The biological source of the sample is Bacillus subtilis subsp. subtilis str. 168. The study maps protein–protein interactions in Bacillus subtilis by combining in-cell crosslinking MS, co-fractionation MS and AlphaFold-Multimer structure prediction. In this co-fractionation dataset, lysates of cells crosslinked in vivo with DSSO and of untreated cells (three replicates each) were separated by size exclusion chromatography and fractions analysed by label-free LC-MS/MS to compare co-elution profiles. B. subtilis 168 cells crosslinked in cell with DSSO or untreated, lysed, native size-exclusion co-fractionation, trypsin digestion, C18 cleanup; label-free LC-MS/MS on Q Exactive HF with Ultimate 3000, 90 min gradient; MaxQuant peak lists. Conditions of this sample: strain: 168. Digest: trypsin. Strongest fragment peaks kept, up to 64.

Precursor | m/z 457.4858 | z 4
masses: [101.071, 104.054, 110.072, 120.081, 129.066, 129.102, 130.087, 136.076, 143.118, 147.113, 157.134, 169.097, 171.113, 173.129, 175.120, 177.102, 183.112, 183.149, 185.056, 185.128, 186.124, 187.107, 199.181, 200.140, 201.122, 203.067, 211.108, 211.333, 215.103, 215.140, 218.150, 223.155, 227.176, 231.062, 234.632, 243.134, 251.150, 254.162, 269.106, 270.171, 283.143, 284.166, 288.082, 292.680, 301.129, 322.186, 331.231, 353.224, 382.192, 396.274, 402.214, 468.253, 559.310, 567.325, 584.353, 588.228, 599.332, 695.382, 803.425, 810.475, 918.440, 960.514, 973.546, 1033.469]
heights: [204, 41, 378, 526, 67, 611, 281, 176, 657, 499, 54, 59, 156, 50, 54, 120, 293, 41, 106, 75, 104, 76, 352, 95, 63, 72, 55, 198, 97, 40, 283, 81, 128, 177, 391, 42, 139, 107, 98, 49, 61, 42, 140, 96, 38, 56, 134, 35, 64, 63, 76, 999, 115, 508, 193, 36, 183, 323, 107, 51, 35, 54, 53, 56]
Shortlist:
* PRVDVQVDDGFMHIAK (0.99)
Elemental formula: C80H127N23O24S; Monoisotopic mass: 1825.9145 Da; Precursor error: -0.2 ppm; Matched intensity: 67%; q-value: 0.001; Protein match: Polyamine aminopropyltransferase (speE, P70998); Protein positions: 130-145; Measured neutral mass: 1825.914 Da; Stretches of unproven order: P1-R2, G10-F11, M12-H13
Explained peaks:
| m/z | ion |
|---|---|
| 101.071 | immonium Q |
| 104.054 | immonium M |
| 110.072 | immonium H |
| 120.081 | immonium F |
| 129.102 | y1-H2O |
| 130.087 | y1-NH3 |
| 147.113 | y1 |
| 157.134 | IA-CO internal |
| 185.128 | IA internal |
| 187.107 | VD-CO internal |
| 200.140 | y2-H2O |
| 201.122 | y2-NH3 |
| 203.067 | DD-CO internal |
| 215.103 | VD internal |
| 218.150 | y2 |
| 223.155 | HI-CO internal |
| 231.062 | DD internal |
| 234.632 | b4²⁺ |
| 251.150 | HI internal |
| 254.162 | b2 |
| 269.106 | MH internal |
| 284.166 | b5²⁺ |
| 288.082 | DDG internal |
| 322.186 | HIA internal |
| 331.231 | y3 |
| 353.224 | b3 |
| 382.192 | MHI internal |
| 402.214 | y7²⁺ |
| 468.253 | b4 |
| 567.325 | b5 |
| 599.332 | y5 |
| 695.382 | b6 |
| 803.425 | y7 |
| 918.440 | y8 |
| 1033.469 | y9 |